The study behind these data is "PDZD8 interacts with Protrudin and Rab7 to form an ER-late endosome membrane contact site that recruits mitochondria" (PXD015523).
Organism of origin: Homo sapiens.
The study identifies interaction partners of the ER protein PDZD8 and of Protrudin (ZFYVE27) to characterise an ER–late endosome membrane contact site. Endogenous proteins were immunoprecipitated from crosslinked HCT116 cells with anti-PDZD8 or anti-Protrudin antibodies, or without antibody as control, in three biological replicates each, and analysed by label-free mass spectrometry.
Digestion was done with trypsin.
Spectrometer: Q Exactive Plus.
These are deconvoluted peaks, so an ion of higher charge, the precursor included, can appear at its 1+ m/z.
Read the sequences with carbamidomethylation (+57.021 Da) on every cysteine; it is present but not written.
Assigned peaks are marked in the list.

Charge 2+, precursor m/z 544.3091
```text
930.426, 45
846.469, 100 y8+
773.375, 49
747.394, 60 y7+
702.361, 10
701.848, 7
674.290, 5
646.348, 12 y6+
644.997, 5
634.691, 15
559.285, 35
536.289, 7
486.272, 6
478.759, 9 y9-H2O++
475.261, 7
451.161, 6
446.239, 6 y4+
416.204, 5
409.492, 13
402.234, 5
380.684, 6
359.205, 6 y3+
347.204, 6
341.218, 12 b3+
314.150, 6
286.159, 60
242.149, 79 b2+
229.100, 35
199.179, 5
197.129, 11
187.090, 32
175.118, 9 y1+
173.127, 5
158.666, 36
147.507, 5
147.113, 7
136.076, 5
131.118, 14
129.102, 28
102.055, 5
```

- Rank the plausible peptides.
    IQVTSLSPSR (prob. 0.99)

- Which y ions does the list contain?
  y1, y3, y4, y6, y7 and y8.